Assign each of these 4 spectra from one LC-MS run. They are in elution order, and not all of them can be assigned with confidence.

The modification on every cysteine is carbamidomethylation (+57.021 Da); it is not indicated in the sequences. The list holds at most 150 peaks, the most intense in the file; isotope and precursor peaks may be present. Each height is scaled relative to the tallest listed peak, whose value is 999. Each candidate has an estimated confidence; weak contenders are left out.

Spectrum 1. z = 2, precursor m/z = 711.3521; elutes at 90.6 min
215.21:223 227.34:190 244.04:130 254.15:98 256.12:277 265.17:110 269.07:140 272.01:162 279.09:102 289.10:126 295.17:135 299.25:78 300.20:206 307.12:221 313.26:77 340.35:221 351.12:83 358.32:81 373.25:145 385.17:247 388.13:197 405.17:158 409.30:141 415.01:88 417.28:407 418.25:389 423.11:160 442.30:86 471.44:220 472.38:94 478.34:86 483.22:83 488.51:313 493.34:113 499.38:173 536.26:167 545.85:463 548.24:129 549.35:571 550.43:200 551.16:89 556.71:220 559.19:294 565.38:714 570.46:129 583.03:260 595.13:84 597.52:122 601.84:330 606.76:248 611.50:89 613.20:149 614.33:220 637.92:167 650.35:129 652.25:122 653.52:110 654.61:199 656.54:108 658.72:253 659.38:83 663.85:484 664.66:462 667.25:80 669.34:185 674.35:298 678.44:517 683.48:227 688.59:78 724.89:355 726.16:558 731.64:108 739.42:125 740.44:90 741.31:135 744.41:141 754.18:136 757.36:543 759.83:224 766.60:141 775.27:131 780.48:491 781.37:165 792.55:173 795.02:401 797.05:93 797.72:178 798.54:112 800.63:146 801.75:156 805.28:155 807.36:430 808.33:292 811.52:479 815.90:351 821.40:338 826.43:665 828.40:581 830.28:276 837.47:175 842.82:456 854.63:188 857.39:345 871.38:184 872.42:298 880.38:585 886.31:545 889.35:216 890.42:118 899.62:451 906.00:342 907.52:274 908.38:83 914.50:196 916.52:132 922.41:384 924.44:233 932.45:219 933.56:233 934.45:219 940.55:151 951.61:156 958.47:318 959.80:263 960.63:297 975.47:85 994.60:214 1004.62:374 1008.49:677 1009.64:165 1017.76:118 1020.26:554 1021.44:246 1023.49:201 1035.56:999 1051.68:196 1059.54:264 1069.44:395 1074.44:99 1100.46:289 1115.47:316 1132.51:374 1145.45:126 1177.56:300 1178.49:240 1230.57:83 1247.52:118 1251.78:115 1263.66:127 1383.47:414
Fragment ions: y(8) (1035.56) | y(4) (565.38) | y(5) (678.44) | y(6) (807.36) | y(3) (418.25) | y(7) (922.41) | b(9) (1004.62) | b(10) (1132.51) | b(8) (857.39) | b(3)-H2O (256.12) | b(7) (744.41) | b(11)-NH3 (1230.57)
Peptide: (fo)-ASSIIDELFQDR (prob. 0.35)

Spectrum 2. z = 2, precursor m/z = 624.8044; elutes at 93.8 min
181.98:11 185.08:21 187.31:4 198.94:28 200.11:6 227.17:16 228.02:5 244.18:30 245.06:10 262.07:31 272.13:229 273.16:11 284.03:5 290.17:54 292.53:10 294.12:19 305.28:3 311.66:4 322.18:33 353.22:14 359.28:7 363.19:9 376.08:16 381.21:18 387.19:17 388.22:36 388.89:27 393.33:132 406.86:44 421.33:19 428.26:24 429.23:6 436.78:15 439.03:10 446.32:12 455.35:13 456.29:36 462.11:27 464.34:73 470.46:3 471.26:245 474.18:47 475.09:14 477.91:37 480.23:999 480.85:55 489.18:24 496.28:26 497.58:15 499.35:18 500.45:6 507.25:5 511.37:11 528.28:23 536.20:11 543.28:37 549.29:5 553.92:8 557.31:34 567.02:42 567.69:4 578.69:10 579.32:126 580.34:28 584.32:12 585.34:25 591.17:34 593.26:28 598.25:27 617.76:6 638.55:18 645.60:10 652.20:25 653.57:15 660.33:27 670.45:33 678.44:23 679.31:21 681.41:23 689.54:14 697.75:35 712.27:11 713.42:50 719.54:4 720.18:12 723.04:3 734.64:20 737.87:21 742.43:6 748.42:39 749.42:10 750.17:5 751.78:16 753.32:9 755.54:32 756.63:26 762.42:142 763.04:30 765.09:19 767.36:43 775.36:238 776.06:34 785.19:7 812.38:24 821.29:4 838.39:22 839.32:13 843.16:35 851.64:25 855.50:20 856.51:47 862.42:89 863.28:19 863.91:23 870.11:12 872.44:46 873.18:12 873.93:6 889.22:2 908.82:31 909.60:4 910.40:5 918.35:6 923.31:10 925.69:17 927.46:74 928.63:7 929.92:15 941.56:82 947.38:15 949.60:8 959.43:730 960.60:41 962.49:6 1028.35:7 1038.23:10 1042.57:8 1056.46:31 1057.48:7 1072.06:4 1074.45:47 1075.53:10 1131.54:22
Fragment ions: y(9)++ (480.23) | y(9) (959.43) | y(9)-H2O++ (471.26) | y(7) (775.36) | b(2)-H2O (272.13) | y(3) (393.33) | y(5) (579.32) | y(8) (862.42) | y(9)-H2O (941.56) | b(9) (927.46) | y(4) (464.34) | b(2) (290.17) | b(10) (1074.45) | b(8) (856.51) | b(4) (474.18) | b(7)-H2O (767.36) | y(9) iso1 (960.60) | a(5) (543.28) | b(4)-H2O (456.29) | y(7)++ (388.22) | b(6) (670.45) | y(2) (322.18) | a(2) (262.07) | b(10)-H2O (1056.46) | y(5) iso1 (580.34) | y(6)-H2O (660.33) | y(6) (678.44) | b(8)-H2O (838.39) | y(8) iso1 (863.28) | b(4) iso1 (475.09) | b(8)-H2O iso1 (839.32) | b(10) iso1 (1075.53) | b(9) iso1 (928.63)
Peptide: (fo)-NFPSPVDAAFR (prob. 0.85)
Precursor error: +0.6 ppm | Explained intensity: 65% | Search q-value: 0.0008

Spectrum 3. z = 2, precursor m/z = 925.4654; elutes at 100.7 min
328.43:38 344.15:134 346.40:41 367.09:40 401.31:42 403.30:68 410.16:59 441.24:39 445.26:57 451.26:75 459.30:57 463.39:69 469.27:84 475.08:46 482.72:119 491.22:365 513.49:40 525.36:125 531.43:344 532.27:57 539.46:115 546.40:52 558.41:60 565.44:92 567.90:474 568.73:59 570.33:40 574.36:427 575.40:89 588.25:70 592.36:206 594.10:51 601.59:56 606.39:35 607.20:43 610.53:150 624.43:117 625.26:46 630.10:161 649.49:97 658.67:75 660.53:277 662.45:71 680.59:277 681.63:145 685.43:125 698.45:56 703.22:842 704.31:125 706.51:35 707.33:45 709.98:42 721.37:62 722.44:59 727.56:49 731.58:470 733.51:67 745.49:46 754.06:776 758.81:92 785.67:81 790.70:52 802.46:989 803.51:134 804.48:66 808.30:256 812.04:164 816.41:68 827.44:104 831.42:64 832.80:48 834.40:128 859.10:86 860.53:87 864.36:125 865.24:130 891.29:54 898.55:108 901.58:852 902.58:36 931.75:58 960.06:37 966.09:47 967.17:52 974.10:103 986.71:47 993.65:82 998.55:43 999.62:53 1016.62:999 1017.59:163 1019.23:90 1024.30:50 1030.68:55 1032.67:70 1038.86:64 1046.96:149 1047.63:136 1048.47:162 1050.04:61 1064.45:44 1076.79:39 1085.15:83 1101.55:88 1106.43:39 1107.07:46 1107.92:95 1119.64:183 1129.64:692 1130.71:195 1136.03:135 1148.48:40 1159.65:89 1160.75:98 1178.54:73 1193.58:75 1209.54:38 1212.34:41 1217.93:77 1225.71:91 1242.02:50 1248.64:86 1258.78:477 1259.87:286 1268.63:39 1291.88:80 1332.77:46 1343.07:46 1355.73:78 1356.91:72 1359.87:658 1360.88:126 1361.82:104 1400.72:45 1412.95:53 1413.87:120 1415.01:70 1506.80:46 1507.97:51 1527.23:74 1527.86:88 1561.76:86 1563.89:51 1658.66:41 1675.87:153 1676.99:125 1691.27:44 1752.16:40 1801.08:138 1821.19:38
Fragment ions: y(9) (1016.62) | y(7) (802.46) | y(8) (901.58) | y(13)++ (754.06) | y(10) (1129.64) | y(12) (1359.87) | y(11) (1258.78) | y(6) (731.58) | b(5)-H2O (574.36) | b(4) (491.22) | y(4) (531.43) | y(11) iso1 (1259.87) | y(12)++ (680.59) | y(5) (660.53) | b(5) (592.36) | y(10) iso1 (1130.71) | b(10) (1119.64) | y(9) iso1 (1017.59) | b(9) (1048.47) | y(11)++ (630.10) | b(15) (1675.87) | b(3) (344.15) | y(7) iso1 (803.51) | b(7) (834.40) | y(12) iso1 (1360.88) | b(15) iso1 (1676.99) | y(10)++ (565.44) | b(5)-H2O iso1 (575.40) | b(10)-H2O (1101.55) | a(4) (463.39) | y(3) (403.30) | b(7)-H2O (816.41) | b(6) (721.37) | y(4) iso1 (532.27) | y(9)-NH3 (999.62) | y(13) iso1 (1507.97) | y(13) (1506.80) | y(9)-H2O (998.55) | y(4)-H2O (513.49) | y(8) iso1 (902.58)
Peptide: (fo)-SLDFTELDVAAEKIDR (prob. 0.85)
Precursor error: +3.1 ppm | Explained intensity: 53% | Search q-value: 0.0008

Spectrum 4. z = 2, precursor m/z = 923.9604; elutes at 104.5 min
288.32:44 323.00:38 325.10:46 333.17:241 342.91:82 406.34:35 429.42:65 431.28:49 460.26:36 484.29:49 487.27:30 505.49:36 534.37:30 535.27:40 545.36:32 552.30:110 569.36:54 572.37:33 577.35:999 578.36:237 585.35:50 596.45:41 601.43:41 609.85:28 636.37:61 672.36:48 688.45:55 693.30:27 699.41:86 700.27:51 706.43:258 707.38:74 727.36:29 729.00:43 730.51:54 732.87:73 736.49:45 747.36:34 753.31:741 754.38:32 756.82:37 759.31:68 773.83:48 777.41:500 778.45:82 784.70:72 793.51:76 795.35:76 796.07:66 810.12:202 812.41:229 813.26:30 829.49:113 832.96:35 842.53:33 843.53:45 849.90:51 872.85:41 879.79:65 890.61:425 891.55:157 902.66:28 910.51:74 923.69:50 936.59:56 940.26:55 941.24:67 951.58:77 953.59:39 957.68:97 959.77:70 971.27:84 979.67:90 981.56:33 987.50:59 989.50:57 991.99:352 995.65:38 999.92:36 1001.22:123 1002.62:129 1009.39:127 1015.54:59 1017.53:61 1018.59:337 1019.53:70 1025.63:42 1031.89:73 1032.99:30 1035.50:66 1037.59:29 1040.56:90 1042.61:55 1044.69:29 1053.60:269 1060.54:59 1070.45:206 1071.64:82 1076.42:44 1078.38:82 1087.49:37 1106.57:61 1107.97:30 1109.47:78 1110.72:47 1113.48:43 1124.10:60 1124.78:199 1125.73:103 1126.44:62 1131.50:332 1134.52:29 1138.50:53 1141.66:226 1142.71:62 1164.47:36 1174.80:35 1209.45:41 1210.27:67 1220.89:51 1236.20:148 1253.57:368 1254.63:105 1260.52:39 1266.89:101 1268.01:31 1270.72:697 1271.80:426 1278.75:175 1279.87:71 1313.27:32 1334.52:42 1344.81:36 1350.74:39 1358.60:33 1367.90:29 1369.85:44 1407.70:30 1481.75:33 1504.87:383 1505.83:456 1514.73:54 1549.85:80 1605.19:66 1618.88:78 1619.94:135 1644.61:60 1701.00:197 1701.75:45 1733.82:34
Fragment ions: y(4) (577.35) | y(12)++ (753.31) | b(11) (1270.72) | y(6) (777.41) | b(11) iso1 (1271.80) | y(7) (890.61) | y(12) (1504.87) | y(8) (1018.59) | y(9) (1131.50) | b(9)-NH3 (1053.60) | y(5) (706.43) | y(2) (333.17) | y(4) iso1 (578.36) | b(7)-NH3 (812.41) | b(10) (1141.66) | b(9) (1070.45) | y(13)++ (810.12) | b(14) (1701.00) | y(10) (1278.75) | y(7) iso1 (891.55) | b(7) (829.49) | b(5)-NH3 (552.30) | b(6)-NH3 (699.41) | y(6) iso1 (778.45) | b(9) iso1 (1071.64) | y(13) (1618.88) | y(5) iso1 (707.38) | y(10) iso1 (1279.87) | y(8) iso1 (1019.53) | b(10) iso1 (1142.71) | a(9) (1042.61) | b(13) (1514.73) | b(5) (569.36) | b(6)-NH3 iso1 (700.27) | b(3)-H2O (325.10) | b(12)-NH3 (1350.74) | b(7)-NH3 iso1 (813.26) | y(11) (1407.70)
Peptide: NNNPEFLQLAEPFWK (prob. 0.99)
Precursor error: +0.7 ppm | Explained intensity: 53% | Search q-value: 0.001

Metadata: The sample originates from Homo sapiens. Plasma immunodepleted of 14 abundant proteins (MARS-14), acetone precipitated, S-Trap trypsin digestion; nanoLC (125 min gradient, C18) on Orbitrap Elite, label-free quantification with MaxQuant. Sample details: material: blood plasma, immunodepleted of 14 abundant proteins. The sample was digested using trypsin. The fragmentation method was CID, and the measurements were made on LTQ Orbitrap Elite. Expect fragment mass errors of up to 0.5 m/z.